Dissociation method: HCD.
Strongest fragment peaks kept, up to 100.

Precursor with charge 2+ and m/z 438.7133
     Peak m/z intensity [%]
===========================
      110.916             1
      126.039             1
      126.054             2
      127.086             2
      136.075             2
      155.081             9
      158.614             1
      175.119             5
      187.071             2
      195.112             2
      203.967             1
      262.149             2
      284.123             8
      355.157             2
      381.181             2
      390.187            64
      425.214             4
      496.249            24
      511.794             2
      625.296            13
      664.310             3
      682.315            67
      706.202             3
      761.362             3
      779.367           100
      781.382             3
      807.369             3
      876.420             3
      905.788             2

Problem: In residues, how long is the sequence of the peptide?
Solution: 8 amino acid residues.

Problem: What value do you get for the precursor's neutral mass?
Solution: 875.412 Da, found by subtracting 1.00728 from the m/z and multiplying the difference by 2.

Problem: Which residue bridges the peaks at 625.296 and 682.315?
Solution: The difference is 57.019, which corresponds to glycine (G), residue mass 57.021.

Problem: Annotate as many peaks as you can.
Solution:
ion	m/z
y_1 +R	175.119
y_2 +S	262.149
y_3 +Y	425.214
y_4 +A	496.249
y_5 +E	625.296
y_6 +G	682.315
y_7 +P	779.367
y_7++	390.187
b_2 +PP	195.112
b_4 +GE	381.181
y_6-H2O	664.310
y_7-H2O	761.362
precursor	876.420
internal-PG-CO	127.086
internal-PG	155.081
internal-GE	187.071
internal-PGE	284.123
imm(Y)	136.075

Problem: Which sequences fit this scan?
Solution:
  PPGEAYSR: 0.99